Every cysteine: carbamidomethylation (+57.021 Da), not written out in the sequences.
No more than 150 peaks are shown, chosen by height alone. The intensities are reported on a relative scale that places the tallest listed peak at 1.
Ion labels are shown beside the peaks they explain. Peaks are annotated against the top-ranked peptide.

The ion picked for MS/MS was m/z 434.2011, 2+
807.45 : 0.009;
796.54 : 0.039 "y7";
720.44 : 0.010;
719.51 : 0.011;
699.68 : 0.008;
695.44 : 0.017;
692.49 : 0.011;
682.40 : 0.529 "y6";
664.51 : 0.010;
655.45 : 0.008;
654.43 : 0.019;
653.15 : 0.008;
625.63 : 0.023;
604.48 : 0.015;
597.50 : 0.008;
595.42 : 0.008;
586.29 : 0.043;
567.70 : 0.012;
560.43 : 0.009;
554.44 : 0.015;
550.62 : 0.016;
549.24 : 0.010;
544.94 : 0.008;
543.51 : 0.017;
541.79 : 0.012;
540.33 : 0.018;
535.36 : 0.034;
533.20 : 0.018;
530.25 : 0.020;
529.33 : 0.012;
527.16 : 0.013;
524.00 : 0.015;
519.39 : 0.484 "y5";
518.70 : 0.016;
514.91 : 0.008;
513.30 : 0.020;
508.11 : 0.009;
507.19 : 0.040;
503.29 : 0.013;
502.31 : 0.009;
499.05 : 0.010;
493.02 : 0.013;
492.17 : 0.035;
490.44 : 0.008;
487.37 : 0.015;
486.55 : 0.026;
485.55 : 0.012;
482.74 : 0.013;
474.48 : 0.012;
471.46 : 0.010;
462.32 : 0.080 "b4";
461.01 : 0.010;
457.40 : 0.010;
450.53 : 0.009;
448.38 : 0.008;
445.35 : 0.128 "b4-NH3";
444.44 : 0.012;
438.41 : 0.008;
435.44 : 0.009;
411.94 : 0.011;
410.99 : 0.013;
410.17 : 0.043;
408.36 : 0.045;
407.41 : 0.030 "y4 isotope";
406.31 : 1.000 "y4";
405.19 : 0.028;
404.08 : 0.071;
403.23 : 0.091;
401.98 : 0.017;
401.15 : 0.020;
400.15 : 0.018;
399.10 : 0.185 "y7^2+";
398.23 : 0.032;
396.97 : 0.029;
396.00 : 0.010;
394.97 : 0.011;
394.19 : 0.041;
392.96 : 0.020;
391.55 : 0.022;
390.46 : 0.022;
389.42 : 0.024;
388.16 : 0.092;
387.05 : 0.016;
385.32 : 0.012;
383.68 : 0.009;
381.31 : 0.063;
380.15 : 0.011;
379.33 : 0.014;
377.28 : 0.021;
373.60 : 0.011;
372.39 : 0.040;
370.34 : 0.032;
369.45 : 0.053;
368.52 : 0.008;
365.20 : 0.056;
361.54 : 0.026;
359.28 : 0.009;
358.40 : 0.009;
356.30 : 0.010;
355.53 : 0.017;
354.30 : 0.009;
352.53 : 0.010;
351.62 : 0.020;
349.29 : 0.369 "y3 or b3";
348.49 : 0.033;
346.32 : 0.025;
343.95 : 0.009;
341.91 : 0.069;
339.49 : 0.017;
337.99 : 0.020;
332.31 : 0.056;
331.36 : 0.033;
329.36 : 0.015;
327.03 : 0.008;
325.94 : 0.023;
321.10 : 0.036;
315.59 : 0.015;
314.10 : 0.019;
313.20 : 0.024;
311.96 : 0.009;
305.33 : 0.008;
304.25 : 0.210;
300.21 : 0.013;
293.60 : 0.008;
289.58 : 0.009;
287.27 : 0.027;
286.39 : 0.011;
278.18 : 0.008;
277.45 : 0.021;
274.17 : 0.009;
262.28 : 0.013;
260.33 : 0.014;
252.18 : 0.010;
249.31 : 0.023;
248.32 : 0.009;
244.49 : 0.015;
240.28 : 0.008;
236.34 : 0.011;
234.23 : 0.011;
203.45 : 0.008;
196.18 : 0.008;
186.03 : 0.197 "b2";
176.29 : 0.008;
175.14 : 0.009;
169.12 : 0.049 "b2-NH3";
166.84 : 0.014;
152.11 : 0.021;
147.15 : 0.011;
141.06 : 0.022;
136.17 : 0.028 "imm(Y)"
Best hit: ANYIGSDK
Est. probability: 99%
PTMs: none
Theoretical neutral mass: 866.4134 Da
Backbone bonds with an ion: 4 of 7
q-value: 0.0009
Precursor neutral mass: 866.388 Da
Cleavage: one end was not made by the enzyme
Residues whose order the peaks leave open: G5-K8

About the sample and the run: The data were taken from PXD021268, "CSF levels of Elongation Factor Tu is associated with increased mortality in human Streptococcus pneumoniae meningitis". The sample comes from Homo sapiens. Experimental condition: material: cerebrospinal fluid; clinical group: pneumococcal meningitis; time: hospital admission, before antibiotics. Enzyme used for proteolysis: trypsin. MS2 spectra: CID, acquired on LTQ Orbitrap. Fragment m/z values are accurate only to about 0.5.